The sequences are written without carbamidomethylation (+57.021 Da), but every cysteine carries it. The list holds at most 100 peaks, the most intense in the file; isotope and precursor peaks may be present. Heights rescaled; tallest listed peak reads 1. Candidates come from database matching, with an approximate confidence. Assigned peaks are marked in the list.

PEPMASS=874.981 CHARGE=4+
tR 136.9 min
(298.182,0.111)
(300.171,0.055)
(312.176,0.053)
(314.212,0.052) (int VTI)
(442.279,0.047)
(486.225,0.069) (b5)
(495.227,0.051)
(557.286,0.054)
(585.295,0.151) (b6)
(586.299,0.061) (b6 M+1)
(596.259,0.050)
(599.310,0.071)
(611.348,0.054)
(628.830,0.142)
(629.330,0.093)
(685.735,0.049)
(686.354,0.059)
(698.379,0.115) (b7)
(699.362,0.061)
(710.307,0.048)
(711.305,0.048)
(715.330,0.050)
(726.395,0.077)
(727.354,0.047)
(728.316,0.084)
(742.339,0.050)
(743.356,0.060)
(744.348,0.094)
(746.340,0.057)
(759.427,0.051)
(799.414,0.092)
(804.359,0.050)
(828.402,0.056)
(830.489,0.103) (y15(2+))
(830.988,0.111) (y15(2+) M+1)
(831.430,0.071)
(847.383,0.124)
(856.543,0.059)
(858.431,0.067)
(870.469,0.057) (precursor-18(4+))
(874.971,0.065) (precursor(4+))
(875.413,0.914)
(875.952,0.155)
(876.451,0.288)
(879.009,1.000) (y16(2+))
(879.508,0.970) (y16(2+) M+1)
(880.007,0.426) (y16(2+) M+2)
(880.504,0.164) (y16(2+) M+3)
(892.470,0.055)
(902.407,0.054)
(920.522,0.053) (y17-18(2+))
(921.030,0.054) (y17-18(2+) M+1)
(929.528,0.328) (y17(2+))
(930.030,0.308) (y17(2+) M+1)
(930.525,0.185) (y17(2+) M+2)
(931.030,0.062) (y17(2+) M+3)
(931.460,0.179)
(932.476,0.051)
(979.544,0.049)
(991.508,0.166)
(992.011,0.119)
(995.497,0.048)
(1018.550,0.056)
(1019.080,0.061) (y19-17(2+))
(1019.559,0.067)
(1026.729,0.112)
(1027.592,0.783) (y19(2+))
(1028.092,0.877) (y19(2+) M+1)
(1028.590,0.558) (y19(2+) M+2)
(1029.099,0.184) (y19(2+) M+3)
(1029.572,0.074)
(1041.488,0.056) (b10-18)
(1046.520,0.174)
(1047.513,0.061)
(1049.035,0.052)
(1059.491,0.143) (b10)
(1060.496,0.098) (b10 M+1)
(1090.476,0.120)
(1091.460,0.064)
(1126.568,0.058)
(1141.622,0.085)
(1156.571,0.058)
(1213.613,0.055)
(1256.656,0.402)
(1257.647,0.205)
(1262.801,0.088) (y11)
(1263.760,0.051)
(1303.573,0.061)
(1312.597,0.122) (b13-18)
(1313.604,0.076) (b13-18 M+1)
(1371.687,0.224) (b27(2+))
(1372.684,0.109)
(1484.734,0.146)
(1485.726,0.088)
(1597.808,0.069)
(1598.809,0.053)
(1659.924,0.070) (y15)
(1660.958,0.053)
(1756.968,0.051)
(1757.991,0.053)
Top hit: VEGEAVICNSPSSIPVTPPGQDHVAVTIQLLLR
How sure: 90%
Mods: only the fixed ones
Calculated monoisotopic mass: 3495.8396 Da
Intensity explained: 54%
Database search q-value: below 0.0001
Precursor neutral mass: 3495.895 Da

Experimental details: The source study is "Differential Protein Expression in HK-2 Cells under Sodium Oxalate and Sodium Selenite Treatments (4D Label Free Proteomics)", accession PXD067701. Source organism: Homo sapiens. Sample conditions: strain: HK-2; material: cells; treatment: sodium oxalate. Proteins were cut into peptides with trypsin. Mass spectrometer Q Exactive, fragmentation HCD.